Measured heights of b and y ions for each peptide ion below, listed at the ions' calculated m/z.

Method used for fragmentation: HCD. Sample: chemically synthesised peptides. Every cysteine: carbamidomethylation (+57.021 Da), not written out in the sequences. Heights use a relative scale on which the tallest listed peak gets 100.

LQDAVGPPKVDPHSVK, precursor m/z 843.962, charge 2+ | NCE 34
1445.775 | 3.9 [y14]
1354.711 | 1.7 [b13]
1330.748 | 1.5 [y13]
1259.711 | 6.9 [y12]
1160.642 | 29.5 [y11]
1120.600 | 34.4 [b11]
1103.621 | 22.1 [y10]
1006.568 | 10.8 [y9]
1005.573 | 2.5 [b10]
909.515 | 3.3 [y8]
781.420 | 5.7 [y7]
721.375 | 2.6 [b14^2+]
682.352 | 5.5 [y6]
677.859 | 1.4 [b13^2+]
665.878 | 1.8 [y13^2+]
630.359 | 2.1 [y12^2+]
609.330 | 2.1 [b12^2+]
584.304 | 1.9 [b6]
580.825 | 4.7 [y11^2+]
567.325 | 100.0 [y5]
552.314 | 7.1 [y10^2+]
527.282 | 2.2 [b5]
470.272 | 10.4 [y4]
428.214 | 20.2 [b4]
357.177 | 41.0 [b3]
333.213 | 22.4 [y3]
246.181 | 4.1 [y2]
242.150 | 23.1 [b2]
147.113 | 8.0 [y1]

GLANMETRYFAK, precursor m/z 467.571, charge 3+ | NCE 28
1045.514 | 6.3 [y8]
914.473 | 8.3 [y7]
785.430 | 8.2 [y6]
615.800 | 100.0 [y10^2+]
580.282 | 20.8 [y9^2+]
523.260 | 11.9 [y8^2+]
218.150 | 8.6 [y2]
183.113 | 3.6 [y3^2+]
171.113 | 18.8 [b2]
147.113 | 25.2 [y1]

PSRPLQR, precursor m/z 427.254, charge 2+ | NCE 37
679.389 | 21.6 [b6]
551.330 | 18.1 [b5]
513.314 | 100.0 [y4]
438.246 | 3.1 [b4]
416.262 | 5.0 [y3]
378.727 | 12.4 [y6^2+]
341.193 | 26.0 [b3]
340.198 | 8.1 [b6^2+]
335.211 | 6.8 [y5^2+]
303.178 | 5.2 [y2]
276.169 | 1.8 [b5^2+]
257.161 | 4.9 [y4^2+]
219.627 | 2.0 [b4^2+]
185.092 | 10.9 [b2]
175.119 | 69.8 [y1]

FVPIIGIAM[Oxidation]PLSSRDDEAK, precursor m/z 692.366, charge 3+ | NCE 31
1335.621 | 5.4 [y12]
1264.584 | 2.1 [y11]
1117.548 | 37.0 [y10]
1020.496 | 2.1 [y9]
914.977 | 26.4 [y17^2+]
907.412 | 9.9 [y8]
866.451 | 15.0 [y16^2+]
820.380 | 2.9 [y7]
809.909 | 100.0 [y15^2+]
753.367 | 61.9 [y14^2+]
733.348 | 2.5 [y6]
724.856 | 8.6 [y13^2+]
668.314 | 20.1 [y12^2+]
632.796 | 11.5 [y11^2+]
559.278 | 9.6 [y10^2+]
462.219 | 3.4 [y4]
347.193 | 7.5 [y3]
344.197 | 2.2 [b3]
247.144 | 14.3 [b2]
218.150 | 17.2 [y2]
147.113 | 14.2 [y1]

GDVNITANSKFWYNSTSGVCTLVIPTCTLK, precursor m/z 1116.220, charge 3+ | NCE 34
1461.780 | 5.2 [y13]
1305.691 | 11.1 [y11]
1147.574 | 4.5 [b11]
1145.660 | 5.4 [y10]
1044.612 | 9.1 [y9]
931.528 | 17.2 [y8]
832.460 | 36.7 [y7]
785.379 | 4.4 [b8]
719.376 | 100.0 [y6]
671.336 | 4.8 [b7]
622.323 | 5.3 [y5]
600.299 | 7.1 [b6]
521.275 | 10.5 [y4]
499.251 | 8.6 [b5]
386.167 | 15.1 [b4]
361.245 | 7.0 [y3]
272.124 | 9.4 [b3]
147.113 | 3.9 [y1]

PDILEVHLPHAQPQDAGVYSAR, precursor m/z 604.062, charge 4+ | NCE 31
1350.716 | 5.4 [b12]
1222.658 | 2.2 [b11]
1151.621 | 1.3 [b10]
1063.517 | 11.0 [y10]
966.464 | 4.7 [y9]
959.495 | 2.8 [b18^2+]
917.509 | 8.3 [b8]
909.960 | 25.6 [b17^2+]
881.450 | 4.2 [b16^2+]
873.937 | 2.0 [y16^2+]
845.931 | 19.3 [b15^2+]
838.405 | 37.4 [y8]
805.408 | 5.6 [y15^2+]
804.425 | 8.9 [b7]
788.418 | 5.7 [b14^2+]
772.729 | 2.2 [y21^3+]
748.866 | 4.7 [y14^2+]
734.387 | 1.9 [y20^3+]
724.388 | 10.0 [b13^2+]
723.378 | 23.2 [y7]
723.364 | 23.2 [b20^3+]
700.339 | 2.8 [y13^2+]
696.692 | 1.6 [y19^3+]
675.862 | 51.1 [b12^2+]
667.366 | 8.5 [b6]
652.341 | 75.6 [y6]
611.833 | 17.5 [b11^2+]
606.976 | 3.3 [b17^3+]
595.320 | 18.2 [y5]
587.969 | 5.7 [b16^3+]
582.961 | 1.5 [y16^3+]
576.314 | 15.3 [b10^2+]
568.298 | 12.7 [b5]
564.290 | 53.8 [b15^3+]
532.262 | 33.2 [y10^2+]
525.947 | 7.4 [b14^3+]
496.251 | 100.0 [y4]
483.261 | 3.1 [b13^3+]
459.258 | 4.4 [b8^2+]
450.910 | 22.1 [b12^3+]
439.255 | 5.2 [b4]
408.224 | 1.9 [b11^3+]
402.716 | 11.5 [b7^2+]
384.545 | 2.6 [b10^3+]
362.193 | 1.1 [y7^2+]
333.188 | 28.5 [y3]
326.674 | 0.7 [y6^2+]
326.171 | 15.9 [b3]
298.164 | 3.6 [y5^2+]
248.629 | 9.9 [y4^2+]
246.156 | 4.1 [y2]
213.087 | 20.1 [b2]
175.119 | 5.2 [y1]

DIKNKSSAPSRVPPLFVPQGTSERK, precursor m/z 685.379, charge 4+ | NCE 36
1283.707 | 2.9 [b12]
1255.696 | 1.2 [y23^2+]
1184.638 | 0.9 [b11]
1148.606 | 1.0 [y10]
1070.579 | 1.0 [y20^2+]
1001.537 | 3.1 [y9]
948.029 | 1.2 [y17^2+]
919.020 | 11.1 [b17^2+]
902.469 | 97.7 [y8]
869.486 | 54.7 [b16^2+]
855.986 | 14.2 [y15^2+]
844.452 | 3.5 [b8]
805.416 | 25.8 [y7]
795.952 | 64.4 [b15^2+]
739.410 | 7.6 [b14^2+]
728.401 | 1.1 [y13^2+]
690.883 | 11.0 [b13^2+]
686.383 | 8.8 [b6]
685.044 | 1.0 [y19^3+]
677.358 | 51.6 [y6]
642.357 | 7.4 [b12^2+]
620.336 | 6.0 [y5]
599.351 | 3.8 [b5]
592.823 | 1.8 [b11^2+]
579.993 | 2.3 [b16^3+]
570.993 | 0.9 [y15^3+]
530.970 | 4.9 [b15^3+]
519.289 | 5.6 [y4]
501.272 | 4.8 [y9^2+]
493.276 | 8.5 [b14^3+]
471.256 | 7.5 [b4]
460.925 | 30.0 [b13^3+]
451.738 | 100.0 [y8^2+]
432.257 | 1.9 [y3]
428.574 | 3.3 [b12^3+]
422.730 | 0.7 [b8^2+]
403.212 | 4.7 [y7^2+]
357.213 | 2.6 [b3]
310.672 | 0.9 [y5^2+]
303.214 | 6.6 [y2]
260.148 | 1.2 [y4^2+]
229.118 | 2.8 [b2]
147.113 | 5.8 [y1]

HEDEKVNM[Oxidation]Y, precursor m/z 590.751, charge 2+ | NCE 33
1043.435 | 8.1 [y8]
914.392 | 7.2 [y7]
852.385 | 9.8 [b7]
799.365 | 8.5 [y6]
738.342 | 12.2 [b6]
670.323 | 16.7 [y5]
639.273 | 23.5 [b5]
542.228 | 12.5 [y4]
522.221 | 36.2 [y8^2+]
511.178 | 31.6 [b4]
500.214 | 6.0 [b8^2+]
426.696 | 7.0 [b7^2+]
382.136 | 21.1 [b3]
369.674 | 6.8 [b6^2+]
329.117 | 12.4 [y2]
267.109 | 100.0 [b2]
182.081 | 28.1 [y1]

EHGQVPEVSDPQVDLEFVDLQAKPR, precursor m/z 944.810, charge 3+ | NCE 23
1754.944 | 2.5 [y15]
1529.832 | 0.9 [y13]
1517.687 | 0.8 [b14]
1430.764 | 4.3 [y12]
1315.737 | 1.6 [y11]
1303.591 | 0.7 [b12]
1283.661 | 13.1 [y23^2+]
1255.150 | 2.6 [y22^2+]
1217.082 | 0.5 [b22^2+]
1202.653 | 4.9 [y10]
1191.121 | 10.4 [y21^2+]
1141.587 | 100.0 [y20^2+]
1117.534 | 0.6 [b20^2+]
1093.060 | 1.5 [y19^2+]
1078.480 | 7.4 [b10]
1073.610 | 6.3 [y9]
1060.992 | 1.0 [b19^2+]
1028.539 | 3.7 [y18^2+]
1003.479 | 0.6 [b18^2+]
979.005 | 7.2 [y17^2+]
963.453 | 1.1 [b9]
953.945 | 2.1 [b17^2+]
935.489 | 2.6 [y16^2+]
926.542 | 4.8 [y8]
880.410 | 3.3 [b16^2+]
877.975 | 22.0 [y15^2+]
876.421 | 4.1 [b8]
827.473 | 5.5 [y7]
815.889 | 1.1 [b15^2+]
777.353 | 1.5 [b7]
765.420 | 1.3 [y13^2+]
759.347 | 3.7 [b14^2+]
715.886 | 1.1 [y12^2+]
712.446 | 3.4 [y6]
701.833 | 2.4 [b13^2+]
658.372 | 2.0 [y11^2+]
652.299 | 2.0 [b12^2+]
648.310 | 0.9 [b6]
601.830 | 1.2 [y10^2+]
599.362 | 3.1 [y5]
588.270 | 0.4 [b11^2+]
551.257 | 58.1 [b5]
537.309 | 2.7 [y9^2+]
471.304 | 2.6 [y4]
463.775 | 1.1 [y8^2+]
452.189 | 11.8 [b4]
414.240 | 0.5 [y7^2+]
400.267 | 2.9 [y3]
356.727 | 2.9 [y6^2+]
324.130 | 3.4 [b3]
272.172 | 7.7 [y2]
267.109 | 17.4 [b2]
175.119 | 0.4 [y1]

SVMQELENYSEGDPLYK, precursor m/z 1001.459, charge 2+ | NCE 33
1815.811 | 0.4 [y15]
1684.770 | 0.3 [y14]
1556.712 | 5.5 [y13]
1427.669 | 10.7 [y12]
1314.585 | 16.4 [y11]
1185.542 | 16.7 [y10]
1094.482 | 2.5 [b9]
1071.499 | 13.4 [y9]
931.419 | 0.4 [b8]
908.436 | 24.9 [y8]
821.404 | 7.8 [y7]
817.376 | 2.0 [b7]
692.361 | 14.5 [y6]
688.333 | 2.2 [b6]
635.340 | 4.0 [y5]
575.249 | 10.7 [b5]
520.313 | 100.0 [y4]
446.207 | 5.1 [b4]
423.260 | 3.4 [y3]
318.148 | 6.4 [b3]
310.176 | 23.4 [y2]
187.108 | 15.2 [b2]
147.113 | 5.6 [y1]

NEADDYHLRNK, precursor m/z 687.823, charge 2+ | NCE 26
1228.534 | 9.6 [b10]
1131.554 | 50.5 [y9]
1114.491 | 19.5 [b9]
1060.517 | 44.4 [y8]
958.390 | 19.3 [b8]
945.490 | 47.4 [y7]
845.306 | 18.9 [b7]
830.463 | 62.0 [y6]
708.247 | 9.2 [b6]
667.400 | 35.3 [y5]
630.802 | 18.6 [y10^2+]
614.771 | 20.1 [b10^2+]
566.281 | 100.0 [y9^2+]
557.749 | 13.6 [b9^2+]
545.184 | 30.5 [b5]
530.762 | 11.4 [y8^2+]
530.341 | 37.9 [y4]
473.249 | 17.0 [y7^2+]
430.157 | 18.6 [b4]
417.257 | 35.9 [y3]
415.735 | 11.8 [y6^2+]
315.130 | 28.8 [b3]
261.156 | 19.8 [y2]
244.093 | 65.6 [b2]
147.113 | 3.6 [y1]

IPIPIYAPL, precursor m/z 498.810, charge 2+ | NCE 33
768.465 | 11.4 [b7]
697.428 | 8.2 [b6]
534.365 | 8.6 [b5]
421.281 | 7.1 [b4]
324.228 | 5.6 [b3]
300.192 | 3.2 [y3]
229.155 | 100.0 [y2]
211.144 | 24.1 [b2]
132.102 | 1.9 [y1]

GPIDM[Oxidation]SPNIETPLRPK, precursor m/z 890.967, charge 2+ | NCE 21
1626.852 | 4.6 [y14]
1537.768 | 17.1 [b14]
1513.768 | 5.4 [y13]
1398.741 | 10.1 [y12]
1251.706 | 23.4 [y11]
1171.530 | 25.5 [b11]
1164.674 | 50.8 [y10]
1070.482 | 23.7 [b10]
941.440 | 16.5 [b9]
862.456 | 6.9 [y15^2+]
840.494 | 32.8 [y7]
817.914 | 5.4 [b15^2+]
813.930 | 9.8 [y14^2+]
769.388 | 46.1 [b14^2+]
757.388 | 57.2 [y13^2+]
711.451 | 44.0 [y6]
699.874 | 100.0 [y12^2+]
617.260 | 26.6 [b6]
610.404 | 53.9 [y5]
530.228 | 12.1 [b5]
400.267 | 9.0 [y3]
383.193 | 11.9 [b4]
268.166 | 4.5 [b3]
244.166 | 23.1 [y2]
155.081 | 6.6 [b2]

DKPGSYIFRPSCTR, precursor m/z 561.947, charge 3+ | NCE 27
720.856 | 100.0 [y12^2+]
672.330 | 5.6 [y11^2+]
648.299 | 0.1 [b6]
643.819 | 1.3 [y10^2+]
620.282 | 0.7 [y5]
600.303 | 0.7 [y9^2+]
532.780 | 0.2 [b9^2+]
518.771 | 0.4 [y8^2+]
462.229 | 0.2 [y7^2+]
388.695 | 0.1 [y6^2+]
341.182 | 0.2 [b3]
244.129 | 5.1 [b2]
175.119 | 0.2 [y1]